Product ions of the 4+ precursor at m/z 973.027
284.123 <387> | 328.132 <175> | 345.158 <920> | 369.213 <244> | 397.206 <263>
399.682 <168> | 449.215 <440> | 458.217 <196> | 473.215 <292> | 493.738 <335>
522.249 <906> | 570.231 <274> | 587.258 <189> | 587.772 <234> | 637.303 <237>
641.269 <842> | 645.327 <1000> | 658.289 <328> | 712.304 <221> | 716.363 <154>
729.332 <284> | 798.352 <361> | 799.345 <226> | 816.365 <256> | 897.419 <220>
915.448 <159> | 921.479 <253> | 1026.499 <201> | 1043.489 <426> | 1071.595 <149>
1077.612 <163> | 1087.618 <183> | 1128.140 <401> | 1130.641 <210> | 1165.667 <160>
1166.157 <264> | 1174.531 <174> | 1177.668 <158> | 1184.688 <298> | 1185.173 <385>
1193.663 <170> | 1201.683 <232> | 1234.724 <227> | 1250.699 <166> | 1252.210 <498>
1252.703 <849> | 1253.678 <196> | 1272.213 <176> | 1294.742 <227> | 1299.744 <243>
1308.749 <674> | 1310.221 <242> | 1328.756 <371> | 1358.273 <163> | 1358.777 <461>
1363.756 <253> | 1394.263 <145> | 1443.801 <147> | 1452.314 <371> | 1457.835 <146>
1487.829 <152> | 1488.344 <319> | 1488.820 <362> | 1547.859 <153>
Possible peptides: not identified
Neutral mass: 3888.079 Da

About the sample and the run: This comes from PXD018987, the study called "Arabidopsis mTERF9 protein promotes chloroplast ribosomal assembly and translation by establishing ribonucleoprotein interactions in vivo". Sampled organism(s): Arabidopsis thaliana. Note that the instrument was Q Exactive.